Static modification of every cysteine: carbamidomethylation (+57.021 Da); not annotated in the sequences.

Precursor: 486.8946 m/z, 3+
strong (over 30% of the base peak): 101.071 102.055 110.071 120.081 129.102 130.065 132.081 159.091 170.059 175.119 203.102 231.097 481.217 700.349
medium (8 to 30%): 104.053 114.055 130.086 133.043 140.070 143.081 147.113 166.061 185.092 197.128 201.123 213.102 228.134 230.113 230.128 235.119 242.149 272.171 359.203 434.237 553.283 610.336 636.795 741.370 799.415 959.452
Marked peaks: {"imm Q": 101.071, "imm H": 110.071, "imm F": 120.081, "imm C(cam)": 133.043, "imm W": 159.091, "y1": 175.119, "SP internal": 185.092, "a2": 230.128, "y2": 272.171, "y3": 359.203, "precursor-NH3+++": 481.217, "y5": 553.283, "y11++": 636.795, "y6": 700.349, "y7": 799.415, "y8": 959.452}
Suggested sequence: WANQCVFGHSPR
Confidence: 0.99
Modified residues: only the fixed ones
Calculated mass: 1457.6623 Da
Explained intensity: 47%
Backbone bonds with an ion: 8 of 11
Stretches of unproven order: A2-Q4, G8-H9

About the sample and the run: The sample derives from Brugia malayi. Protein digestion was performed with trypsin. Analysis was carried out on Q Exactive.